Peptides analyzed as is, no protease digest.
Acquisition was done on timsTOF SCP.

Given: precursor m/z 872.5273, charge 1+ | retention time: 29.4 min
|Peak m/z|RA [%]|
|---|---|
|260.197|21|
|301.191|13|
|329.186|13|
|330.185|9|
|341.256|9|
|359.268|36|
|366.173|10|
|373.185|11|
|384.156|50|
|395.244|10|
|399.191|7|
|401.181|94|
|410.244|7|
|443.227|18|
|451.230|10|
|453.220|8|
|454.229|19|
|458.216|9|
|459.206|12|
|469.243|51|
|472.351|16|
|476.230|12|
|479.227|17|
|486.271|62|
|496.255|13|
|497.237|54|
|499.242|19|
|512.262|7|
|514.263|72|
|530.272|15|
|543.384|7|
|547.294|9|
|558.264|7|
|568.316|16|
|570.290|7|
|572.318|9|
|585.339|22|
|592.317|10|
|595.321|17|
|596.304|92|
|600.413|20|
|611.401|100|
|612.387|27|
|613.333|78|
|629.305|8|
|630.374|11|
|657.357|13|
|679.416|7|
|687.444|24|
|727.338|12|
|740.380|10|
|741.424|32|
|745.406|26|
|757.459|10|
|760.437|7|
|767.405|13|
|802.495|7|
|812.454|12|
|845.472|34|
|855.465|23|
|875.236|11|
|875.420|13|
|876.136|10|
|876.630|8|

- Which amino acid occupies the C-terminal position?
  Leucine or isoleucine, L/I.

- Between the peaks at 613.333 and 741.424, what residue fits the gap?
  The gap is 128.091, which matches lysine (K), residue mass 128.095.

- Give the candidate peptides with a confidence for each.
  {"ANSGAIVKL": "very likely, 85%", "RDELVKL": "long shot, 10%"}
The evidence is split between these peptides.

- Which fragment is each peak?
  260.197 = y(2), 359.268 = y(3), 472.351 = y(4), 543.384 = y(5), 600.413 = y(6), 687.444 = y(7), 401.181 = b(5), 514.263 = b(6), 613.333 = b(7), 741.424 = b(8), 341.256 = y(3)-H2O, 384.156 = b(5)-NH3, 496.255 = b(6)-H2O, 497.237 = b(6)-NH3, 595.321 = b(7)-H2O, 596.304 = b(7)-NH3, 373.185 = a(5), 486.271 = a(6), 585.339 = a(7), 329.186 = int SGAI

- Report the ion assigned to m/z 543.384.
  m/z 543.384 is y(5): the last 5 residues (AIVKL), charge 1+.

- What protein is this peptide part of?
  Spectrin alpha chain, non-erythrocytic 1 (SPTAN1, Q13813), residues 94 to 102.